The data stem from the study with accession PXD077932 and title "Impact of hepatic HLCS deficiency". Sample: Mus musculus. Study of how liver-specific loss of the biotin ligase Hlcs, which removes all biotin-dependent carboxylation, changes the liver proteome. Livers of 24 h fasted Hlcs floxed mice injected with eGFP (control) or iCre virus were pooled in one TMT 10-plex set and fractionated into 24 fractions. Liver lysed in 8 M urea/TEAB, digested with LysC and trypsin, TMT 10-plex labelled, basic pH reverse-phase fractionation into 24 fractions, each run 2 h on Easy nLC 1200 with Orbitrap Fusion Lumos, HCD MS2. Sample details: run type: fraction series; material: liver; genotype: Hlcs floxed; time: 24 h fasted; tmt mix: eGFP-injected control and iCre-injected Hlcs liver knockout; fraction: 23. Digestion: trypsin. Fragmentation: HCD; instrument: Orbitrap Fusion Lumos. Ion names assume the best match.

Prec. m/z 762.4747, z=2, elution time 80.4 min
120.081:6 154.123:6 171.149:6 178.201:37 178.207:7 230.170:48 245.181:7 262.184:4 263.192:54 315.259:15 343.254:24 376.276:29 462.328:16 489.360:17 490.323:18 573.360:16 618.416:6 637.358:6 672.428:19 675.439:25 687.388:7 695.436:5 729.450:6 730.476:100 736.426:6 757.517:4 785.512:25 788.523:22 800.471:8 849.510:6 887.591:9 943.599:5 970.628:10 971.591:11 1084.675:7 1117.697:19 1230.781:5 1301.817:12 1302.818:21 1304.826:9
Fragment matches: 376.276 -> y(1) +K(tmt), 489.360 -> y(2) +L, 675.439 -> y(3) +W, 788.523 -> y(4) +L, 887.591 -> y(5) +V, 343.254 -> b(1) +(tmt)-L, 490.323 -> b(2) +F, 637.358 -> b(3) +M(ox), 736.426 -> b(4) +V, 849.510 -> b(5) +L, 970.628 -> y(6)-CH4SO, 1117.697 -> y(7)-CH4SO, 573.360 -> b(3)-CH4SO, 672.428 -> b(4)-CH4SO, 785.512 -> b(5)-CH4SO, 971.591 -> b(6)-CH4SO, 1084.675 -> b(7)-CH4SO, 315.259 -> a(1), 462.328 -> a(2), 730.476 -> parent-CH4SO²⁺, 120.081 -> imm(F), 230.170 -> whole tag
Match: (tmt)-LFM(ox)VLWLK(tmt) [0.99]
Monoisotopic mass: 1522.9351 Da
Precursor mass error: -0.2 ppm
Cleavages seen: 7 of 7
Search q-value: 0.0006
From protein: Chloride intracellular channel protein 1 (Clic1, Q9Z1Q5)
Position in protein: 30-37
Neutral mass: 1522.935 Da